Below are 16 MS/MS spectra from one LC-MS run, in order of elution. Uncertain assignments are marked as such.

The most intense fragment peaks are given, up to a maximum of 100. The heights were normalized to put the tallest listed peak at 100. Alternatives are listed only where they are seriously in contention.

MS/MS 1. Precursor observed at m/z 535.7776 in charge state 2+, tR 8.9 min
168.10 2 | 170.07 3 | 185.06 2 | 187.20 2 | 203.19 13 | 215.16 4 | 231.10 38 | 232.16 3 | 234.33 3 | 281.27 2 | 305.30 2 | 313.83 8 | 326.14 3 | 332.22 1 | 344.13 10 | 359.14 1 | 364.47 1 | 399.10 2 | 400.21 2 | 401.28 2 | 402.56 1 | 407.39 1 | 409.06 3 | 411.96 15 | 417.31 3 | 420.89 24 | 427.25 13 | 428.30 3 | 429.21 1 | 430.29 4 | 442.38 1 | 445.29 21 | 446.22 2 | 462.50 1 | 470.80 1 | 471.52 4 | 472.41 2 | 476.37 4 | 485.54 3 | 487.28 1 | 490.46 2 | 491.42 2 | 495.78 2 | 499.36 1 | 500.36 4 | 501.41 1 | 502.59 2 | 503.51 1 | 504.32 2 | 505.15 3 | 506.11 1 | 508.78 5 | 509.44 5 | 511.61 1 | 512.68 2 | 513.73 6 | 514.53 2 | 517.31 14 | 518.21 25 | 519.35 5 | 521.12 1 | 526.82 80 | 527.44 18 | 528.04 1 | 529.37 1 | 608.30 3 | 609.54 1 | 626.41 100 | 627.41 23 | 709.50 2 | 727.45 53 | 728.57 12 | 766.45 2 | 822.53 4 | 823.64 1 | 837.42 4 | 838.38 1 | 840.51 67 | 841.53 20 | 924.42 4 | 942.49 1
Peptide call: TELTPSHASK
Certainty: confident, 99%
Mods: none
Matched peaks:
203.19: a2
231.10: b2
234.33: y2
305.30: y3
313.83: y6++
326.14: b3-H2O
344.13: b3
411.96: y8-H2O++
417.31: a4
420.89: y8++
427.25: b4-H2O
428.30: b4-H2O M+1
445.29: b4
446.22: b4 M+1
526.82: precursor-H2O++
608.30: y6-H2O
626.41: y6
627.41: y6 M+1
709.50: y7-H2O
727.45: y7
728.57: y7 M+1
766.45: b7
822.53: y8-H2O
823.64: y8-H2O M+1
837.42: b8
838.38: b8 M+1
840.51: y8
841.53: y8 M+1
924.42: b9

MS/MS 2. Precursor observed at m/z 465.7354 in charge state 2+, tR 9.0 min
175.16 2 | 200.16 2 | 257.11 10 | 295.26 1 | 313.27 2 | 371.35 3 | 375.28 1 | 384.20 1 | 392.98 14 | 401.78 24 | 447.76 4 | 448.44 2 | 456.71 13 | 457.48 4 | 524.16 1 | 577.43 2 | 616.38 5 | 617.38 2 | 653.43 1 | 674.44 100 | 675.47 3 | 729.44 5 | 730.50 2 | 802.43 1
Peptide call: GAQPSDTVR
Certainty: confident, 99%
Mods: none | From protein: Small ribosomal subunit protein bS16 (rpsP, Q9RQ15)
Matched peaks:
175.16: y1
257.11: b3
375.28: y3
392.98: y7-H2O++
401.78: y7++
456.71: precursor-H2O++
674.44: y6
675.47: y6 M+1

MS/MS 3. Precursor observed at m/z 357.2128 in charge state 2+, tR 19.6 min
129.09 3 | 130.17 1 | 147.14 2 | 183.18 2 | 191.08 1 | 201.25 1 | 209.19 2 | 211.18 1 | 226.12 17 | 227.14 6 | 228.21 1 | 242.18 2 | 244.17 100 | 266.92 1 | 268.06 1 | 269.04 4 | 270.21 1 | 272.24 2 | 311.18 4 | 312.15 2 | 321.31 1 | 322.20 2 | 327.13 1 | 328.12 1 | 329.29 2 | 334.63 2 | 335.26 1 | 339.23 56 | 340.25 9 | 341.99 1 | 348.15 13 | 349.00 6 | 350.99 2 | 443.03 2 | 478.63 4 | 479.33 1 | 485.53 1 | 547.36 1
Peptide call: unidentified

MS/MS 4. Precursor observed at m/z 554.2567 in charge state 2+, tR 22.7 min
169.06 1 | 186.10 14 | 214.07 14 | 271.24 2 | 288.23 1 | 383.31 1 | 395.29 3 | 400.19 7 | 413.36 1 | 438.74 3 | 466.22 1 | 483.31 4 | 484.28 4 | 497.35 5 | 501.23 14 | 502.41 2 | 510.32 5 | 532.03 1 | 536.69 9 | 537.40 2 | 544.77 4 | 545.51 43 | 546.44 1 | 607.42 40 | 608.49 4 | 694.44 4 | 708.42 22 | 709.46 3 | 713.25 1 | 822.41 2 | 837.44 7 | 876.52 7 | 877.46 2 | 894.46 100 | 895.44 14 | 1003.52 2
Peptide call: NVSDM(+15.99)EQIR
Certainty: possible, 50%
Matched peaks:
186.10: a2
214.07: b2
288.23: y2
395.29: y6-H2O++
438.74: y7-H2O++
497.35: y8++
876.52: y7-H2O
894.46: y7
895.44: y7 M+1

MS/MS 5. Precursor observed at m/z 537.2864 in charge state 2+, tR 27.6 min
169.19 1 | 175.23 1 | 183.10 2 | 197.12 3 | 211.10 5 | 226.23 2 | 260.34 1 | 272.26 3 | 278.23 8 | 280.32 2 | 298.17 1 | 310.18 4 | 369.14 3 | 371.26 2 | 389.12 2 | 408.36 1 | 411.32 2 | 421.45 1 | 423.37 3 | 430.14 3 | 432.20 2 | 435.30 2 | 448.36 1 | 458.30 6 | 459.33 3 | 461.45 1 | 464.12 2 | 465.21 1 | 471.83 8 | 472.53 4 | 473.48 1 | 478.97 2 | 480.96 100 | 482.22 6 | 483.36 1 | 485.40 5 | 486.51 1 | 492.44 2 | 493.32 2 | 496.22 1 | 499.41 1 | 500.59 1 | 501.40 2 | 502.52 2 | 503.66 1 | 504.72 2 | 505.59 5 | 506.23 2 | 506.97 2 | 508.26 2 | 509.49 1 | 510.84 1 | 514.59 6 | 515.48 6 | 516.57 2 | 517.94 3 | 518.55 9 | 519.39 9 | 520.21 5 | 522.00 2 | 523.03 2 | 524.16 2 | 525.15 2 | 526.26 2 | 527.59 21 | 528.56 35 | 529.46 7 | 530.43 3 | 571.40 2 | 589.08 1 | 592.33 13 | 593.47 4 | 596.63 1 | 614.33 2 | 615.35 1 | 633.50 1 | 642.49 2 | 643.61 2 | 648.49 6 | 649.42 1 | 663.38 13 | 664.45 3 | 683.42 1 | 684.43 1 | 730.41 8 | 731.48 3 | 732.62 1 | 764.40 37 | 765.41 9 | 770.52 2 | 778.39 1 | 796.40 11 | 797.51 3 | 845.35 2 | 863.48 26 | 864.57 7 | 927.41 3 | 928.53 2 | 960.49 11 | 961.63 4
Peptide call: IPVTAGQEMK
Certainty: confident, 99%
Mods: none | From protein: Biotin carboxyl carrier protein (cfiA_1, A0A139K8B4)
Matched peaks:
211.10: b2
278.23: y2
310.18: b3
411.32: b4
480.96: y9++
528.56: precursor-H2O++
592.33: y5
593.47: y5 M+1
663.38: y6
664.45: y6 M+1
764.40: y7
765.41: y7 M+1
796.40: b8
797.51: b8 M+1
863.48: y8
864.57: y8 M+1
927.41: b9
928.53: b9 M+1
960.49: y9
961.63: y9 M+1

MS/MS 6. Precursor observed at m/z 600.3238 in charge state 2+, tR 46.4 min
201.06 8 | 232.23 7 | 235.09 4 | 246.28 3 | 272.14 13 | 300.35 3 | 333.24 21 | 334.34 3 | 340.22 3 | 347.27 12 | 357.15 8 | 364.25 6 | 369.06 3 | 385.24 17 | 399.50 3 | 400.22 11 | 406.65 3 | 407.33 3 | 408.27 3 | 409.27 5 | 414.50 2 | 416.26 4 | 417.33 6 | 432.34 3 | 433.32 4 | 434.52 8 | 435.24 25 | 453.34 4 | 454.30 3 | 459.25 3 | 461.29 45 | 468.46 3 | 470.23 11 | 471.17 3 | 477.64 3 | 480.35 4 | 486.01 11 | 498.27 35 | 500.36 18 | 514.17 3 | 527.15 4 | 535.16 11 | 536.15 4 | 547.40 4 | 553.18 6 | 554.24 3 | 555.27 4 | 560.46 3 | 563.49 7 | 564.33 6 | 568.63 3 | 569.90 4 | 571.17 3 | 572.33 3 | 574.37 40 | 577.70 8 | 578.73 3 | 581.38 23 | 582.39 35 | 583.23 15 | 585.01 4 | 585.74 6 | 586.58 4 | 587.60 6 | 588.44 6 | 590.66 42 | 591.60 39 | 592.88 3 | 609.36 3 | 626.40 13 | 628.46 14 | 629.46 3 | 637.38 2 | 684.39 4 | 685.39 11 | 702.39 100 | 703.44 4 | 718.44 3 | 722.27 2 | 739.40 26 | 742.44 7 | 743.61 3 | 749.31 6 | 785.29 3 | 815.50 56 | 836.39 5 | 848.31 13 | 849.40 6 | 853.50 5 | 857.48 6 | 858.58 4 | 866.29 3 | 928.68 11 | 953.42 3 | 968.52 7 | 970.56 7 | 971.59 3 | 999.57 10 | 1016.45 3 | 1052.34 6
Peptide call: AEALIQLNDGR
Certainty: confident, 99%
Mods: none
Matched peaks:
201.06: b2
232.23: y2
272.14: b3
347.27: y3
385.24: b4
461.29: y4
480.35: b5-H2O
498.27: b5
500.36: y9++
574.37: y5
609.36: b6-NH3
626.40: b6
684.39: y6-H2O
685.39: y6-NH3
702.39: y6
703.44: y6 M+1
739.40: b7
815.50: y7
853.50: b8
928.68: y8
968.52: b9
999.57: y9

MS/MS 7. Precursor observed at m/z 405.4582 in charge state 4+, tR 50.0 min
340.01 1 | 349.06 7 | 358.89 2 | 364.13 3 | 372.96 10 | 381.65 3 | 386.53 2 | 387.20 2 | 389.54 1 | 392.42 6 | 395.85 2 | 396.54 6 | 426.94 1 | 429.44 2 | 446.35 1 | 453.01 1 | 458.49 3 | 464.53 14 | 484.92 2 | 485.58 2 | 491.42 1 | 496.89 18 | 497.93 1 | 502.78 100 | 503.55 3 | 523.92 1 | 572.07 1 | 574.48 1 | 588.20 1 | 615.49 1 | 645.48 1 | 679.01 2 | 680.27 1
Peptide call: IDTDKFHFIKPEE
Certainty: confident, 99%
Mods: none
Matched peaks:
372.96: y6-H2O++
381.65: y6++
392.42: y9+++
429.44: b7++
464.53: y11+++
502.78: b8++ or y12+++

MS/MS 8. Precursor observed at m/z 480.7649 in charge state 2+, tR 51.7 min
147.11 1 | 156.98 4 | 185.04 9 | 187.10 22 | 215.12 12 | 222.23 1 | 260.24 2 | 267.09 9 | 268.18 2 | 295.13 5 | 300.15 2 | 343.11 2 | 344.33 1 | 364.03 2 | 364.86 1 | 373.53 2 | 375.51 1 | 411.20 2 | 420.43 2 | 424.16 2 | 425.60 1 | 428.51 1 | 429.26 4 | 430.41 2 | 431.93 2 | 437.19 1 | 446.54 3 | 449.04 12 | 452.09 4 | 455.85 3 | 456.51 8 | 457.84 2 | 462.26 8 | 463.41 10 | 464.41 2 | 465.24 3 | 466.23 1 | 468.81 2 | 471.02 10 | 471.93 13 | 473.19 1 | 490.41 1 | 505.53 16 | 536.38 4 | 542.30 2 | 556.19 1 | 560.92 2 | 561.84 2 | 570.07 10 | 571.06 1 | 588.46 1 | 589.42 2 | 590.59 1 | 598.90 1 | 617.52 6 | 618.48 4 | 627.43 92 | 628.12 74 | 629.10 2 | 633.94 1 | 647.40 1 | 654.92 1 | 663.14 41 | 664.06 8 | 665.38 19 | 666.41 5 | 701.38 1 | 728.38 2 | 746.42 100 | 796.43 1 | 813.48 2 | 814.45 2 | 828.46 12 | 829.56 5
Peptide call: TLEEDLLK
Certainty: probable, 90%
Mods: none
Matched peaks:
187.10: a2
215.12: b2
260.24: y2
471.93: precursor-H2O++
570.07: b5-H2O
571.06: b5-H2O M+1
617.52: y5
746.42: y6
814.45: b7

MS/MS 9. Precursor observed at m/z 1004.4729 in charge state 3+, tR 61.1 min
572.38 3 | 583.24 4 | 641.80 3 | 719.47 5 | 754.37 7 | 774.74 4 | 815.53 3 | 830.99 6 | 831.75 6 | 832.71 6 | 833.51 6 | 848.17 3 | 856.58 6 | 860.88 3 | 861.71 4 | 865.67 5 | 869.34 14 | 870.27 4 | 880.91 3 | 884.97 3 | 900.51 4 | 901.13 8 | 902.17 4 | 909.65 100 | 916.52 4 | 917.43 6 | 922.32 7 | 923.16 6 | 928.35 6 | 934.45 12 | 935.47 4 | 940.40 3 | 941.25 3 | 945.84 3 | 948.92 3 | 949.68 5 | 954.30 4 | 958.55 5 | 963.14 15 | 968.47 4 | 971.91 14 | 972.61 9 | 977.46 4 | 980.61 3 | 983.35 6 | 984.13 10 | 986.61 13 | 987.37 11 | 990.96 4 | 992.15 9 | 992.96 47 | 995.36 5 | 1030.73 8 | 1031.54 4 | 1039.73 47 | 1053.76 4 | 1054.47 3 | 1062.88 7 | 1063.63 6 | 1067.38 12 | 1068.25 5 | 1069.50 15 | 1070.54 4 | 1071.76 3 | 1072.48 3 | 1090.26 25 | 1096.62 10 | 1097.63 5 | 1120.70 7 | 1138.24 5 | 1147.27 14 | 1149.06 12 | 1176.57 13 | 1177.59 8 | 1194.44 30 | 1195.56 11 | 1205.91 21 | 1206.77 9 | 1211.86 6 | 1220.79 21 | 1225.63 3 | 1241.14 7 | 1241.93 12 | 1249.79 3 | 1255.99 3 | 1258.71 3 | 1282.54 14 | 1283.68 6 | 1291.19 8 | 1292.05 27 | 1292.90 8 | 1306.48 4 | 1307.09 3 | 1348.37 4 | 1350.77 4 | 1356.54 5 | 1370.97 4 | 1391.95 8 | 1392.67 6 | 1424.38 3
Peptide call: ATVQTAFNTPYPGPNGIGGVTVDGNSSDM(+15.99)K
Certainty: confident, 99%
Mods: oxidation on M29 | From protein: DUF4251 domain-containing protein (BatF92_14120, A0A0P0FC02)
Matched peaks:
572.38: b6
583.24: y5
754.37: y7
833.51: b8
860.88: y18++
869.34: y8
870.27: y8 M+1
909.65: y19++
917.43: b9-NH3
934.45: b9
935.47: b9 M+1
963.14: b20-H2O++
968.47: y9
971.91: b20++
990.96: y20++
1039.73: y21++
1069.50: y10
1070.54: y10 M+1
1090.26: y22++
1147.27: y23++
1149.06: b24-H2O++
1176.57: b11-H2O
1194.44: b11
1195.56: b11 M+1
1220.79: y24++
1225.63: y12
1282.54: y13
1283.68: y13 M+1

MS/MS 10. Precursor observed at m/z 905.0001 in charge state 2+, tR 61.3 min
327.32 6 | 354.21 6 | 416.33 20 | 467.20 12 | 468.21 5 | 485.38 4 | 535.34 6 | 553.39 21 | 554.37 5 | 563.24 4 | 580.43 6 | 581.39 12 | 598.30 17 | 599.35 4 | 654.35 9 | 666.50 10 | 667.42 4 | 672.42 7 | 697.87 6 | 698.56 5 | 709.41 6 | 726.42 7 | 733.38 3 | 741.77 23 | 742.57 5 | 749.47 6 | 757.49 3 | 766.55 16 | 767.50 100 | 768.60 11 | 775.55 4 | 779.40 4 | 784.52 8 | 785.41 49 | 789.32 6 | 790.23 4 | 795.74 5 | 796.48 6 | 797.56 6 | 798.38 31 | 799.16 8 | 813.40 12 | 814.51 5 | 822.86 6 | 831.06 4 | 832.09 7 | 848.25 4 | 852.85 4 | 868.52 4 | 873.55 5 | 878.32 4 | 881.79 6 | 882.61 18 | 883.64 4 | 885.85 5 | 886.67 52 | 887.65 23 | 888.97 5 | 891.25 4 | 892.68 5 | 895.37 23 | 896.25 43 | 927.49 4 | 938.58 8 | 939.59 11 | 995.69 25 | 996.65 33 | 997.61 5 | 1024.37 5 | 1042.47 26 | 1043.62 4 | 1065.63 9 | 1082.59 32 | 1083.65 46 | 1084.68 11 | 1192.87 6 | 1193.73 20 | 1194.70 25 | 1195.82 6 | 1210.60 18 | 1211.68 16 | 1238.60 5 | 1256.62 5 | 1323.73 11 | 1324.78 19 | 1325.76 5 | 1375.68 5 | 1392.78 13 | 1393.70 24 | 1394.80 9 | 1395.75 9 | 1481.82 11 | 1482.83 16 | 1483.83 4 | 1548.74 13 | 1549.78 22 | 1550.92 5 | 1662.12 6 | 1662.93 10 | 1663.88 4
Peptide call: none found

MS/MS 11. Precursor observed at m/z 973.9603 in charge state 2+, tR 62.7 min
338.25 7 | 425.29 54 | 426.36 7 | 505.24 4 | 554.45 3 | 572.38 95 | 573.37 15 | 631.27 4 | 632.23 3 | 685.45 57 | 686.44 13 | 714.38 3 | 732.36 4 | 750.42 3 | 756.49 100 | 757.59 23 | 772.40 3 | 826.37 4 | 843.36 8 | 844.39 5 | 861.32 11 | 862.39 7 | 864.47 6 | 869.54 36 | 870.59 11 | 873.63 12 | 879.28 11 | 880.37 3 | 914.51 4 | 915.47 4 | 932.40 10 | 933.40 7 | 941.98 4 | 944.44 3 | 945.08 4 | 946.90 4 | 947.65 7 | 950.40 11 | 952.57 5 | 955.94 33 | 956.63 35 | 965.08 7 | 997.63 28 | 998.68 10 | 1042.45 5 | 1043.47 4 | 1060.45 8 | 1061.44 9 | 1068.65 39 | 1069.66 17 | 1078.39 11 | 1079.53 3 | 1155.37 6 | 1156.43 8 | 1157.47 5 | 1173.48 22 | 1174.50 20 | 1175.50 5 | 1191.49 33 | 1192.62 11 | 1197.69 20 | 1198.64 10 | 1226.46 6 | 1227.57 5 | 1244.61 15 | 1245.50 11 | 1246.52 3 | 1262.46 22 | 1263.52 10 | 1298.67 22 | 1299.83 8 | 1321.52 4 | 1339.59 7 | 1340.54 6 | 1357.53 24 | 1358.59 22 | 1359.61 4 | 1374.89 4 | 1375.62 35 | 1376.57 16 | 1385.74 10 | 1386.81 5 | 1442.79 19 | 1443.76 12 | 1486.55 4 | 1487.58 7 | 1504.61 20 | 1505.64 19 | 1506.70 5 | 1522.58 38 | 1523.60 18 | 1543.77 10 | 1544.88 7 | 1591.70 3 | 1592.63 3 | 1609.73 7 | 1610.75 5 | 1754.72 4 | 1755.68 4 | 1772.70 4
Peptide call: SNSDTGSTEAQIALFSYR
Certainty: confident, 99%
Mods: none | From protein: Small ribosomal subunit protein uS15 (rpsO, Q8A418)
Matched peaks:
338.25: y2
425.29: y3
426.36: y3 M+1
505.24: b5
572.38: y4
573.37: y4 M+1
631.27: b7-H2O
685.45: y5
686.44: y5 M+1
732.36: b8-H2O
750.42: b8
756.49: y6
757.59: y6 M+1
772.40: y14++
861.32: b9-H2O
869.54: y7
870.59: y7 M+1
873.63: y16++
879.28: b9
880.37: b9 M+1
932.40: b10-H2O
950.40: b10
965.08: precursor-H2O++
997.63: y8
998.68: y8 M+1
1060.45: b11-H2O
1061.44: b11-NH3
1068.65: y9
1069.66: y9 M+1
1078.39: b11
1079.53: b11 M+1
1173.48: b12-H2O
1191.49: b12
1192.62: b12 M+1
1197.69: y10
1198.64: y10 M+1
1244.61: b13-H2O
1245.50: b13-H2O M+1
1262.46: b13
1263.52: b13 M+1
1298.67: y11
1299.83: y11 M+1
1375.62: b14
1376.57: b14 M+1
1385.74: y12
1386.81: y12 M+1
1442.79: y13
1443.76: y13 M+1
1522.58: b15
1523.60: b15 M+1
1543.77: y14
1544.88: y14 M+1
1591.70: b16-H2O
1592.63: b16-H2O M+1
1609.73: b16
1610.75: b16 M+1

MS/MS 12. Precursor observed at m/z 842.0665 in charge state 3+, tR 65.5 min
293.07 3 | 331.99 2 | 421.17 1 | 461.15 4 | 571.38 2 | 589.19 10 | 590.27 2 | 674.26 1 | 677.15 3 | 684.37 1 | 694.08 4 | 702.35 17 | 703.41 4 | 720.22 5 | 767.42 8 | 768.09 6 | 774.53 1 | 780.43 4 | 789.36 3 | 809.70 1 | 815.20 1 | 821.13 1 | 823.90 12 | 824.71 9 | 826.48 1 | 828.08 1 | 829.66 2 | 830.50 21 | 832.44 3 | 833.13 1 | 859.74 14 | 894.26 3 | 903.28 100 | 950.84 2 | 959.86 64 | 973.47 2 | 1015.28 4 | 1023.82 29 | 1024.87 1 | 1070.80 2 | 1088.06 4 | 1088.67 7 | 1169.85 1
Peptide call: EGYEQISAIFTETADQEKEHAK
Certainty: probable, 90%
Mods: none | From protein: Rubrerythrin (rbr, A0A0P0FUT1)
Matched peaks:
461.15: b4-H2O
589.19: b5-H2O
590.27: b5-H2O M+1
694.08: y12++
702.35: b6-H2O
703.41: b6-H2O M+1
720.22: b6
767.42: y13++
780.43: y20+++
789.36: b7-H2O
823.90: y14++
859.74: y15++
903.28: y16++
959.86: y17++
1023.82: y18++
1088.06: y19++

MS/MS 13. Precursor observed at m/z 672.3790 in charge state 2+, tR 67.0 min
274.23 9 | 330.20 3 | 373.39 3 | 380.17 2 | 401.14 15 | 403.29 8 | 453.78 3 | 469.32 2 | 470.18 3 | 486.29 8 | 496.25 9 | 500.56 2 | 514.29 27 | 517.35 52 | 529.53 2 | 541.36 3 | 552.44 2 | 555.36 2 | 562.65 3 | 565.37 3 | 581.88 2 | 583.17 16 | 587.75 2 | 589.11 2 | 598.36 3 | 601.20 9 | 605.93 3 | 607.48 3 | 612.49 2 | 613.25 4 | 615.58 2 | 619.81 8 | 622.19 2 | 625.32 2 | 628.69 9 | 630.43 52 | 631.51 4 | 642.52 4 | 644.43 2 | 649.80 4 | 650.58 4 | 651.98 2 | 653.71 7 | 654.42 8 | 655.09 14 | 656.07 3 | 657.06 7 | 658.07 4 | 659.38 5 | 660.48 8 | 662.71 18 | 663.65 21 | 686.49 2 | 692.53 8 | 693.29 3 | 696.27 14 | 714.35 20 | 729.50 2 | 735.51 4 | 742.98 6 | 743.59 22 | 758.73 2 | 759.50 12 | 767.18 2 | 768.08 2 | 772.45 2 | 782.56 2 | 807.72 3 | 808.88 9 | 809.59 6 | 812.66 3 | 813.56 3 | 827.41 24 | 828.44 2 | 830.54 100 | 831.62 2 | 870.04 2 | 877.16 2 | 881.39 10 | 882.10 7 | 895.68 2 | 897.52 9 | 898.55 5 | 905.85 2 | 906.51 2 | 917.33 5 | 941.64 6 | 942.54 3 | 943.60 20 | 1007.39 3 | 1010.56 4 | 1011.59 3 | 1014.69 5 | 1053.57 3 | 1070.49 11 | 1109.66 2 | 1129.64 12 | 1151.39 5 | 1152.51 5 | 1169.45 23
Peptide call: ITDAISLINEVR
Certainty: confident, 99%
Mods: none
Matched peaks:
274.23: y2
330.20: b3
401.14: b4
403.29: y3
486.29: a5
496.25: b5-H2O
514.29: b5
517.35: y4
601.20: b6
630.43: y5
631.51: y5 M+1
663.65: precursor-H2O++
696.27: b7-H2O
714.35: b7
743.59: y6
827.41: b8
828.44: b8 M+1
830.54: y7
831.62: y7 M+1
941.64: b9
942.54: b9 M+1
943.60: y8
1014.69: y9
1053.57: b10-NH3
1070.49: b10
1129.64: y10
1169.45: b11

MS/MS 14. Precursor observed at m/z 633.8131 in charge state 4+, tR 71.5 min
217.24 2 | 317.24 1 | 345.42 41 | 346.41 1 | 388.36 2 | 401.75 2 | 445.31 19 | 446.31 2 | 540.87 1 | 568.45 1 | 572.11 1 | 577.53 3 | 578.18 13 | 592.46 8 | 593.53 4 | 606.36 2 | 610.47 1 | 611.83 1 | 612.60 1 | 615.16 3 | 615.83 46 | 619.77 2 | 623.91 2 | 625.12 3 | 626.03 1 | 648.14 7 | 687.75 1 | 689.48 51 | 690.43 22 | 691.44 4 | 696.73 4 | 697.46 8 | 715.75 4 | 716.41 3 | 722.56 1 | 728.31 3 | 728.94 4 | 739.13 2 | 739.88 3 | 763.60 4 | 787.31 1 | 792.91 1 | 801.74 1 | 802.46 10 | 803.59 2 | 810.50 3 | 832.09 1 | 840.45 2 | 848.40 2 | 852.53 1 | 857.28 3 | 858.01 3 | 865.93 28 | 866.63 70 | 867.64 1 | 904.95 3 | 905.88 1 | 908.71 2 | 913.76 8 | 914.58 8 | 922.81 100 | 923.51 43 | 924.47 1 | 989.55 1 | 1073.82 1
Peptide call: IGAGDVTTDQQHTMFQLPFGAAAR
Certainty: probable, 90%
Mods: none | From protein: Porin family protein (DW011_12395, A0A0P0FET4)
Matched peaks:
345.42: y7++
388.36: y4
445.31: y5
446.31: y5 M+1
592.46: y6
593.53: y6 M+1
689.48: y7
690.43: y7 M+1
697.46: b8-H2O
865.93: b16++
913.76: b17-H2O++
922.81: b17++

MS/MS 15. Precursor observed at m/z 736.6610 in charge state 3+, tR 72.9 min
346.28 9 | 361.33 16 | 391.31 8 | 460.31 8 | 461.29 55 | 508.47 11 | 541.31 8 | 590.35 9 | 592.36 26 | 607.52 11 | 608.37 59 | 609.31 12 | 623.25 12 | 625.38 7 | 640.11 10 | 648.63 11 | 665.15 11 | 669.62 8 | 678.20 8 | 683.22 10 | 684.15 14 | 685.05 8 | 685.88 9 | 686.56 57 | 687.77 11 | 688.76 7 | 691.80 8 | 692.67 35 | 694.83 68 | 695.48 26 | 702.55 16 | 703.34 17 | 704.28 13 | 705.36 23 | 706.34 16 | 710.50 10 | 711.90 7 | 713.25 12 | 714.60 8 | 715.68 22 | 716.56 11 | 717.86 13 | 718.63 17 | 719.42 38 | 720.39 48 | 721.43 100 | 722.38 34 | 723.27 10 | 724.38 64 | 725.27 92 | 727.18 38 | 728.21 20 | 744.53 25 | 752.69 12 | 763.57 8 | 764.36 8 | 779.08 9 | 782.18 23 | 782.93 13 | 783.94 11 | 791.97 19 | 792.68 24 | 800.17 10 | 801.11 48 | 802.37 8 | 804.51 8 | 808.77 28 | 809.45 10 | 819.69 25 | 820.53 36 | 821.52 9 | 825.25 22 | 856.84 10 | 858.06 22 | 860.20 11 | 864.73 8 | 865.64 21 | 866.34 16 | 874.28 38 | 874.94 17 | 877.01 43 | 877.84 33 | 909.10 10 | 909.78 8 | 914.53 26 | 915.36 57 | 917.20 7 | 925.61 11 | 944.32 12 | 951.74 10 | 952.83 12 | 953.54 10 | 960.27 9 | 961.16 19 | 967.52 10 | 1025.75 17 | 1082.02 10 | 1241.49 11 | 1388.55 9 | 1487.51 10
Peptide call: unidentified

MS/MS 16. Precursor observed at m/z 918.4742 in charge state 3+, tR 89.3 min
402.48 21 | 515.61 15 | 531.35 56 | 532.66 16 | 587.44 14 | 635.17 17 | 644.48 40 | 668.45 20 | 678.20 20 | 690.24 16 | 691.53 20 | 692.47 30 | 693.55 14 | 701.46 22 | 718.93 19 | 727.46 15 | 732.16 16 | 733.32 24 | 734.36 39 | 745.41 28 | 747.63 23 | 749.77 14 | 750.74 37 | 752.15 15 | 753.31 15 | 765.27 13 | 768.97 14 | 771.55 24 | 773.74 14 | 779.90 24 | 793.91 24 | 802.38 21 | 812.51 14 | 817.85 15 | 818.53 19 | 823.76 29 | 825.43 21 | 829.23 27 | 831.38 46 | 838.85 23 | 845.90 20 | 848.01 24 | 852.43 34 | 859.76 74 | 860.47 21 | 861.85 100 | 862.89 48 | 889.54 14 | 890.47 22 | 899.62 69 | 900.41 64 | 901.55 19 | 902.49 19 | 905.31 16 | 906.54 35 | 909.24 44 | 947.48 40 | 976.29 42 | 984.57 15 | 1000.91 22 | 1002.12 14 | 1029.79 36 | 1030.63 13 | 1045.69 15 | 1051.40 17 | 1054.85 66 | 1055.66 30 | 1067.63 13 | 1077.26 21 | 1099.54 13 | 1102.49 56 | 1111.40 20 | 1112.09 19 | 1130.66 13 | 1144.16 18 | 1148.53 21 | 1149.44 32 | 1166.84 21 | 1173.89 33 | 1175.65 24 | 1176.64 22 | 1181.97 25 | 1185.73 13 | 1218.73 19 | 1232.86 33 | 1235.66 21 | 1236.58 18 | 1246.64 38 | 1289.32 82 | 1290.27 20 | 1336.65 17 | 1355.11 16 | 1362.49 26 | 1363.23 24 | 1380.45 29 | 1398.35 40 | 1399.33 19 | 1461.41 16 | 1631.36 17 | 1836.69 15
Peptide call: none found

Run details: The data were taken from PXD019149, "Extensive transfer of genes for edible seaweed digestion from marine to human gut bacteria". Sample source (organism): Bacteroides thetaiotaomicron. Bacteroides thetaiotaomicron strain 3731 was grown on seaweed-derived carrageenan or galactose as the sole carbon source, in triplicate. Soluble, secreted and membrane proteomes were enriched and analysed by LC-MS/MS to find proteins used in seaweed polysaccharide degradation. Sample details: strain: 3731. Proteins were digested with trypsin. The spectra come from LTQ Orbitrap Classic, and fragmentation was by CID. MS2 resolution: low (0.5 m/z tolerance).